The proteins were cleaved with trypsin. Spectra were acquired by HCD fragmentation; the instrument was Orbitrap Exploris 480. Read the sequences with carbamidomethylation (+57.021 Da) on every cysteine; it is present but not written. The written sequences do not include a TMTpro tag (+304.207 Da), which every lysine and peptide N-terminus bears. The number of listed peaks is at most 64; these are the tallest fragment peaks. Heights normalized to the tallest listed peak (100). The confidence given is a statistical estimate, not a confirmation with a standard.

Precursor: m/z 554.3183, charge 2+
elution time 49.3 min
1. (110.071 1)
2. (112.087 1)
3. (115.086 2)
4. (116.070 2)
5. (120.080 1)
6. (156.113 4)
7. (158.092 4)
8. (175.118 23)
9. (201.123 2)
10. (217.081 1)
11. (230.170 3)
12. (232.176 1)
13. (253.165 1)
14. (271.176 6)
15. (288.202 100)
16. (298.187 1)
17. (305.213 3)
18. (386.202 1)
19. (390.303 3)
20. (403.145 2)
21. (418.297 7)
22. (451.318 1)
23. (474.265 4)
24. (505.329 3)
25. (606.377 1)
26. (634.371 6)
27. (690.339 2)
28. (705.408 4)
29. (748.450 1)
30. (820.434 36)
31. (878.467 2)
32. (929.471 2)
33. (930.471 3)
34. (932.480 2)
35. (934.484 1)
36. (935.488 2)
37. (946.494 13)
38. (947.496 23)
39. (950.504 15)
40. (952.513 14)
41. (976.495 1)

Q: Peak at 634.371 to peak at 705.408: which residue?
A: Observed difference: 71.037. Matching residue: alanine (A). Residue mass: 71.037.

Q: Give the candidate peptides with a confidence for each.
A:
  LSEADIR (probable)
  LSEADLR (unlikely)

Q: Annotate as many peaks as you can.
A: 288.202 y2, 820.434 b5, 175.118 y1, 418.297 b1, 271.176 y2-NH3, 634.371 b3, 705.408 b4, 158.092 y1-NH3, 474.265 y4, 390.303 a1, 305.213 whole tag, 505.329 b2, 690.339 y6, 403.145 SEAD internal, 386.202 y3-NH3, 112.087 Imm-R-NH3, 606.377 a3, 217.081 SE internal

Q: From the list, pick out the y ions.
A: y1, y2, y4 and y6.

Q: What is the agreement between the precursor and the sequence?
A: The calculated m/z equals 554.3201; accordingly, the error equals -3.2 ppm.

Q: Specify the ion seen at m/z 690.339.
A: m/z 690.339 is y6: the last 6 residues (SEADIR), charge 1+.